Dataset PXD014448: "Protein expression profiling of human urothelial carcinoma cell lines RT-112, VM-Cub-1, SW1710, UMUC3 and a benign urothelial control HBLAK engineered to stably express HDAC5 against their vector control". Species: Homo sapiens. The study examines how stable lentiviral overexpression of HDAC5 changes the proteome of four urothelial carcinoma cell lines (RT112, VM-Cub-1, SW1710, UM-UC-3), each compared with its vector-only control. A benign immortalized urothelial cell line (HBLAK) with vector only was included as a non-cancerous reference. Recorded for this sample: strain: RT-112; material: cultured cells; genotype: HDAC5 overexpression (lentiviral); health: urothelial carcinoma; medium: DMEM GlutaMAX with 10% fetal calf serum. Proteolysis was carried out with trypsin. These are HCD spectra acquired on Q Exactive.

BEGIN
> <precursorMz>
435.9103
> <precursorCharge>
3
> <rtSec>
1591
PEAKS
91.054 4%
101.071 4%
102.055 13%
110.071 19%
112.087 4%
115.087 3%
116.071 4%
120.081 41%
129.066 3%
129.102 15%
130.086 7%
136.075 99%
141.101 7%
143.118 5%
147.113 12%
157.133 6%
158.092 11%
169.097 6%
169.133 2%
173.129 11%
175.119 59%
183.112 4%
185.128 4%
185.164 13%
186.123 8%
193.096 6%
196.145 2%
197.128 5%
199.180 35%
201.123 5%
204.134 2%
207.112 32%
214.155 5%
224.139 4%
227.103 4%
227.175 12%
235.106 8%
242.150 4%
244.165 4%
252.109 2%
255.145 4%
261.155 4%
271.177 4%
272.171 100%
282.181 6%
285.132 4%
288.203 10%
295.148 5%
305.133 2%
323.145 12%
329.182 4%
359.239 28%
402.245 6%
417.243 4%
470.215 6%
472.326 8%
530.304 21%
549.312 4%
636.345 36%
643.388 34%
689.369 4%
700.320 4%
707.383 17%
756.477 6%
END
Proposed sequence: (cam)-LKYENELALR - outside chance / LK(cam)YENELALR - outside chance
The peaks do not settle the modification site.
Neutral mass: 1304.709 Da
Peak identities, taking the likeliest candidate: y(1) = 175.12 | y(2) = 288.20 | y(3) = 359.24 | y(4) = 472.33 | y(1)-NH3 = 158.09 | y(2)-NH3 = 271.18 | b(2)-NH3 = 282.18 | b(2)-H2O²⁺ = 141.10 | a(1) = 143.12 | imm E = 102.06 | imm R-NH3 = 112.09 | imm Y = 136.08